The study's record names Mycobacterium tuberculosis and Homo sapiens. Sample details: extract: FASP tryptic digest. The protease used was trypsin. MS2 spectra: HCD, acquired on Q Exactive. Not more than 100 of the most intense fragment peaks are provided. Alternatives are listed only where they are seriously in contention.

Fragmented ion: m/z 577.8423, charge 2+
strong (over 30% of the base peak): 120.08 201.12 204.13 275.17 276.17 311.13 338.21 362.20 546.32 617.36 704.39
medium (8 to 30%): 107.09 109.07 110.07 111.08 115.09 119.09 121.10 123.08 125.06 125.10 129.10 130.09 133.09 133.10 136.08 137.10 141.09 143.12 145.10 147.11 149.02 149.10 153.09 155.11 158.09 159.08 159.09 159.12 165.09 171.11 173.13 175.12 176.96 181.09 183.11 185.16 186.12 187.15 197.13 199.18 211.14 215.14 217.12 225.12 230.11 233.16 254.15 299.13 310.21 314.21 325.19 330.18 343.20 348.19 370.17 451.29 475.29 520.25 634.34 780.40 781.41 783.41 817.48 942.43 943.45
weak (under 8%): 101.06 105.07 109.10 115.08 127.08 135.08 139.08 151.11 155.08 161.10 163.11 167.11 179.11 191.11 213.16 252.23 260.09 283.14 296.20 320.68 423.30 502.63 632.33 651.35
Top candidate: [-17.0265]-QLLLSAALSAGK (prob. 99%)
Elemental formula: C52H91N13O16
Precursor error: -0.5 ppm
Bond coverage: 10 of 11
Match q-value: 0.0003
Observed mass: 1153.670 Da
Order not shown by the fragments: Q1-L2
What each peak is:
147.11: y1
204.13: y2
275.17: y3
362.20: y4
475.29: y5
546.32: y6
617.36: y7
704.39: y8
817.48: y9
225.12: b2
338.21: b3
451.29: b4
129.10: y1-H2O
130.09: y1-NH3
186.12: y2-H2O
197.13: a2
310.21: a3
423.30: a4
230.11: int(SAA)
296.20: int(LLS-H2O)
314.21: int(LLS)
343.20: int(LSAA)